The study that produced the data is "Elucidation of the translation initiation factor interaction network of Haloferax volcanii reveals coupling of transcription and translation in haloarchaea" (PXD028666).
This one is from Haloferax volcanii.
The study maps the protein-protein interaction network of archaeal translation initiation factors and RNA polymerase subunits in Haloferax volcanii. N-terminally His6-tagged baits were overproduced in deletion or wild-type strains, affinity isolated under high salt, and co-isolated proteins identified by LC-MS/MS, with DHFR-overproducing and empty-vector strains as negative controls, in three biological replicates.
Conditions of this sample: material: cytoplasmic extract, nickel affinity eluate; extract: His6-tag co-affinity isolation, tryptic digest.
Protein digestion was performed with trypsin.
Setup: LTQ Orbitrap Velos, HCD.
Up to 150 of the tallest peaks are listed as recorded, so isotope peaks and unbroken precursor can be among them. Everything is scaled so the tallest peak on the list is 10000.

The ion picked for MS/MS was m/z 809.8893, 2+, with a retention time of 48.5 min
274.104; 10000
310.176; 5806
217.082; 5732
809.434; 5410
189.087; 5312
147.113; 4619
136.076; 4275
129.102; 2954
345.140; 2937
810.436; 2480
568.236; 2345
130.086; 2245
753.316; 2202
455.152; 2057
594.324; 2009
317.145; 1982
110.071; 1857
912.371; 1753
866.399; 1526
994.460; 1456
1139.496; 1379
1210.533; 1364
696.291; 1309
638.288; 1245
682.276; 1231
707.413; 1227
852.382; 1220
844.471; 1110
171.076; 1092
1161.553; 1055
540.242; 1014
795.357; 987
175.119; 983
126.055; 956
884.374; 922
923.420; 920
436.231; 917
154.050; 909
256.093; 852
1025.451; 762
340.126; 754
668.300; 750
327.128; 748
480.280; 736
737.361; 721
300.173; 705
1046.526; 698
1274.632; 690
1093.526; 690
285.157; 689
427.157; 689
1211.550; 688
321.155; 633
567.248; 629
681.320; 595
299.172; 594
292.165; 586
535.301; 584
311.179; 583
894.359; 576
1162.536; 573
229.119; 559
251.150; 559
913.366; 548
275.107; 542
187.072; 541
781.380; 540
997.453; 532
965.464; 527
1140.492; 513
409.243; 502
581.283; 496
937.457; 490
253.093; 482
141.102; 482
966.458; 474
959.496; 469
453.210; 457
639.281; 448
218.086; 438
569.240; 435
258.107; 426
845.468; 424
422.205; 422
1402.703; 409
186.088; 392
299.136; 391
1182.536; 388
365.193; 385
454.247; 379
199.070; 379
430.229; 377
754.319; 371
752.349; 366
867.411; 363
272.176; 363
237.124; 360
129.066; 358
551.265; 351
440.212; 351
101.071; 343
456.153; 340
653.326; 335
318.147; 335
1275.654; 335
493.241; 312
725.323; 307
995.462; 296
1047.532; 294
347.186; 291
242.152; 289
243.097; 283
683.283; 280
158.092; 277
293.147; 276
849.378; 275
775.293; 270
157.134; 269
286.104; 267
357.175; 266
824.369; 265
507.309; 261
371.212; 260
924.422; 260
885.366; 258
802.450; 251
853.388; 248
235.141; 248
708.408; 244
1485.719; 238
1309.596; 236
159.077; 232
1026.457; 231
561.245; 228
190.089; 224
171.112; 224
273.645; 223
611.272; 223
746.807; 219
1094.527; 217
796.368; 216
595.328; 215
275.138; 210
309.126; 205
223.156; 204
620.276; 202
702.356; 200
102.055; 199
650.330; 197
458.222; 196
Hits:
#1 SEGALDSDHINAVYK - high, 99%
Modified residues: none; Molecular formula: C69H107N19O26; Theoretical neutral mass: 1617.7635 Da; Precursor error: +0.4 ppm; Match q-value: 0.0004; Protein: AbrB/MazE/SpoVT family DNA-binding domain-containing protein (FQA18_03420, A0A558GDY4); Protein's organism: Haloferax volcanii; Observed mass: 1617.764 Da
Explained peaks: 147.113 -> y1 +K; 310.176 -> y2 +Y; 409.243 -> y3 +V; 480.280 -> y4 +A; 594.324 -> y5 +N; 707.413 -> y6 +I; 844.471 -> y7 +H; 959.496 -> y8 +D; 1046.526 -> y9 +S; 1161.553 -> y10 +D; 581.283 -> y10^2; 1274.632 -> y11 +L; 1402.703 -> y13 +GA; 217.082 -> b2 +SE; 274.104 -> b3 +G; 345.140 -> b4 +A; 458.222 -> b5 +L; 912.371 -> b9; 1025.451 -> b10 +I; 1139.496 -> b11 +N; 1210.533 -> b12 +A; 1309.596 -> b13 +V; 129.102 -> y1-H2O; 130.086 -> y1-NH3; 292.165 -> y2-H2O; 293.147 -> y2-NH3; 199.070 -> b2-H2O; 256.093 -> b3-H2O; 327.128 -> b4-H2O; 440.212 -> b5-H2O; 894.359 -> b9-H2O; 561.245 -> b11-H2O^2; 189.087 -> a2; 317.145 -> a4; 430.229 -> a5; 884.374 -> a9; 997.453 -> a10; 1182.536 -> a12; 101.071 -> GA-CO internal; 129.066 -> GA internal; 158.092 -> NA-CO internal; 159.077 -> EG-CO internal; 171.112 -> AV internal; 186.088 -> NA internal; 187.072 -> EG internal; 223.156 -> HI-CO internal; 229.119 -> LD internal; 242.152 -> GAL internal; 251.150 -> HI internal; 253.093 -> DH internal; 258.107 -> EGA internal; 285.157 -> NAV internal; 299.172 -> INA internal; 340.126 -> SDH internal; 357.175 -> GALD internal; 365.193 -> HIN internal; 436.231 -> HINA internal; 453.210 -> SDHI internal; 455.152 -> DSDH internal; 102.055 -> E immonium; 110.071 -> H immonium; 136.076 -> Y immonium; 190.089 -> a2 isotope; 218.086 -> b2 isotope; 275.107 -> b3 isotope; 311.179 -> y2 isotope; 318.147 -> a4 isotope; 456.153 -> DSDH internal isotope; 595.328 -> y5 isotope; 845.468 -> y7 isotope; 1026.457 -> b10 isotope; 1047.532 -> y9 isotope; 1140.492 -> b11 isotope